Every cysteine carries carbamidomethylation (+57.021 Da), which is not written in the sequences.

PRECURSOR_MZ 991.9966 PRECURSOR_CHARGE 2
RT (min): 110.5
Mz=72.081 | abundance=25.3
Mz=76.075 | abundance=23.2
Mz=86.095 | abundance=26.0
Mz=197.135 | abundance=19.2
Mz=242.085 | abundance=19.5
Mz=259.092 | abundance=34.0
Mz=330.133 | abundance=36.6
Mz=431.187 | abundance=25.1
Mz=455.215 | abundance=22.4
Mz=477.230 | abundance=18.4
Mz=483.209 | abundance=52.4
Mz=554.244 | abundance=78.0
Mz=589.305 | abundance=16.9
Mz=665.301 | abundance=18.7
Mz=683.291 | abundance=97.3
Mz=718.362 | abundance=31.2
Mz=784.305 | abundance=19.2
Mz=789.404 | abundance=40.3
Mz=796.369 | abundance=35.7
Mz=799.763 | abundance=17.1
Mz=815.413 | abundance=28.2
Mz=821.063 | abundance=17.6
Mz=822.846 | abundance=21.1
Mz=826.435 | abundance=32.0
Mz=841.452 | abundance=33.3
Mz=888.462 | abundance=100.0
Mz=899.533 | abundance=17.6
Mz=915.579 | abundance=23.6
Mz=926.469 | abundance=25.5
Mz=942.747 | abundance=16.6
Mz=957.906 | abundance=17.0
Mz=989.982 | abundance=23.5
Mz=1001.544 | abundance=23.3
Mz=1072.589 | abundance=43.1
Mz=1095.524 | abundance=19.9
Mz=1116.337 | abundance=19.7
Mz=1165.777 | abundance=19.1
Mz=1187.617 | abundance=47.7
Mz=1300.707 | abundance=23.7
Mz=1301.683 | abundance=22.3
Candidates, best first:
* [Gln->pyro-Glu]-QLEEAEIDAIVAEIEAEK	99%
Calculated mass: 1981.9732 Da; Error: +2.8 ppm; Backbone bonds with an ion: 10 of 17; Precursor neutral mass: 1981.979 Da
What each peak is: {"72.081": "imm. V", "86.095": "imm. L/I", "259.092": "int. EE", "455.215": "a4", "483.209": "b4", "554.244": "b5", "683.291": "b6", "718.362": "y6", "789.404": "y7", "796.369": "b7", "815.413": "y15(2+)", "888.462": "y8", "1001.544": "y9", "1072.589": "y10", "1095.524": "b10", "1187.617": "y11", "1300.707": "y12"}

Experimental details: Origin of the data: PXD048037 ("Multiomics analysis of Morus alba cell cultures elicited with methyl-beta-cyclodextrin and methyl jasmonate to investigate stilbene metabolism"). The analysed material came from Morus alba. The sample: material: suspension culture cells; extract: total protein, phenol extraction, tryptic digest. Digestion: trypsin. MS/MS on 6550 iFunnel Q-TOF LC/MS, fragmentation by CID.